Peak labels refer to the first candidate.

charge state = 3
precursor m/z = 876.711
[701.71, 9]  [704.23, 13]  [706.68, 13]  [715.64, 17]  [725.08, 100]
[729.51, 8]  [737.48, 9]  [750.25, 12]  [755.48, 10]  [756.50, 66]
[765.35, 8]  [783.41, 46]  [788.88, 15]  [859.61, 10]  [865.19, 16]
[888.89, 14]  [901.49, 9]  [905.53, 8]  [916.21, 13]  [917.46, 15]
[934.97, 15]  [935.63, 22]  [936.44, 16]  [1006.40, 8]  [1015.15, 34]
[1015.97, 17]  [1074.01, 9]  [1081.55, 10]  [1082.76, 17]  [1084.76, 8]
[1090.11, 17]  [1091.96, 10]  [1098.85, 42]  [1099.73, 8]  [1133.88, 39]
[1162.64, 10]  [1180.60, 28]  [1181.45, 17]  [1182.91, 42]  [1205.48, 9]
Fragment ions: 704.23 (y8), 725.08 (y17(2+)), 756.50 (y24(3+)), 917.46 (y11-H2O), 935.63 (y11), 936.44 (y11 iso1), 1006.40 (y12), 1015.15 (y22(2+)), 1098.85 (y23(2+)), 1133.88 (y24(2+)), 1180.60 (b10), 1181.45 (b10 iso1), 1182.91 (y25(2+))
Best match: YTPAS(+79.97)PRPDDPSSGNAGSSGSIGADGK
Estimated confidence: 75%
Lower-ranked matches: YT(+79.97)PASPRPDDPSSGNAGSSGSIGADGK (10%)
The fragments leave the site open.

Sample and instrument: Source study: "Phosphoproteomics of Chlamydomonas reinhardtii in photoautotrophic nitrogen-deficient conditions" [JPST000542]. The study asks which phosphorylation events depend on the kinase TAR1 in Chlamydomonas reinhardtii under photoautotrophic nitrogen-deficient conditions with air containing 5% CO2. Wild type, the tar1-1 mutant and a third line (C1, probably a complemented line) were sampled at 0, 0.5 and 6 h, with four replicates each, for phosphoproteomics. Experimental condition: organism: Chlamydomonas reinhardtii; material: cells; genotype: wild type; medium: photoautotrophic, nitrogen-deficient, air with 5% CO2. Protease: trypsin. Note that the instrument was LTQ Orbitrap. The fragment scans are low resolution (about ±0.5 m/z).